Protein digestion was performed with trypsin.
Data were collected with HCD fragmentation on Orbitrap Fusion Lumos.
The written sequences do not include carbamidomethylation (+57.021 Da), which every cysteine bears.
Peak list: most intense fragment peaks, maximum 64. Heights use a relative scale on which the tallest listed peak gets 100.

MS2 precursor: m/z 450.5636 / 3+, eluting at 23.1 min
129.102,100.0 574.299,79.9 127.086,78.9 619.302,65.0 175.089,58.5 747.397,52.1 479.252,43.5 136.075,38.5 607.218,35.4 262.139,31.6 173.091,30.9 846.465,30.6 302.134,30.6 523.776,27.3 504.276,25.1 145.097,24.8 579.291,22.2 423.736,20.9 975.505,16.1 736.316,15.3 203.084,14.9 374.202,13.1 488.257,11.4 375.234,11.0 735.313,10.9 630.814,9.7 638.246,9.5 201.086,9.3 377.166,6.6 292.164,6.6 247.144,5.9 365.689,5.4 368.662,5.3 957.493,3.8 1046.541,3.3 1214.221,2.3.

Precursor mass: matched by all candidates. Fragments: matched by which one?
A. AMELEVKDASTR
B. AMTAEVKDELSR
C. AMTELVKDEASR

AMTAEVKDELSR, candidate B.

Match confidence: high
Peak labels: 145.097 is int TA-28, 173.091 is int TA, 175.089 is a2, 201.086 is int AE, 203.084 is b2, 302.134 is int TAE, 365.689 is y6-17^2, 374.202 is y6^2, 375.234 is y3, 423.736 is y7^2, 479.252 is y8-18^2, 488.257 is y8^2, 504.276 is y4, 523.776 is y9^2, 574.299 is y10^2, 619.302 is y5, 630.814 is y11-18^2, 747.397 is y6, 846.465 is y7, 957.493 is y8-18, 975.505 is y8, 1046.541 is y9